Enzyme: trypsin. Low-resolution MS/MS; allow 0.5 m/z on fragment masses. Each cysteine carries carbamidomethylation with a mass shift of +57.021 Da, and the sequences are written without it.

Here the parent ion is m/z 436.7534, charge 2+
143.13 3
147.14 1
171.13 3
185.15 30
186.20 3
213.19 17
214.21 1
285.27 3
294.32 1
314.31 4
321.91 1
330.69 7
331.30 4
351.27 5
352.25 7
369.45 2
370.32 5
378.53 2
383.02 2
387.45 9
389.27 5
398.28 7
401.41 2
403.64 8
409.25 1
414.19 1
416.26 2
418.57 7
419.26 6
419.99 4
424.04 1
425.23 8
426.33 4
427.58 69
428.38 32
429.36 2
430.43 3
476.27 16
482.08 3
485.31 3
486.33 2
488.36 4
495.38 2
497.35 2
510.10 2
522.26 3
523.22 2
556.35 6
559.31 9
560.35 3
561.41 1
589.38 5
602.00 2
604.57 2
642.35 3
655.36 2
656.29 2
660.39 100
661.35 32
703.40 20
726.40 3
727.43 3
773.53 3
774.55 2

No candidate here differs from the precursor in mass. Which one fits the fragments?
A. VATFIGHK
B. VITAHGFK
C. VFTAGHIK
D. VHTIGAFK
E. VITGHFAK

Chosen: B (VITAHGFK). Matched b and y ion counts: 8 for A, 13 for B, 6 for C, 5 for D and 10 for E.

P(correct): 99%
Peaks accounted for:
185.15: a(2)
213.19: b(2)
314.31: b(3)
330.69: y(6) 2+
351.27: y(3)
387.45: y(7) 2+
427.58: precursor-H2O 2+
488.36: y(4)
522.26: b(5)
523.22: b(5) M+1
559.31: y(5)
560.35: y(5) M+1
642.35: y(6)-H2O
660.39: y(6)
661.35: y(6) M+1
726.40: b(7)
773.53: y(7)
774.55: y(7) M+1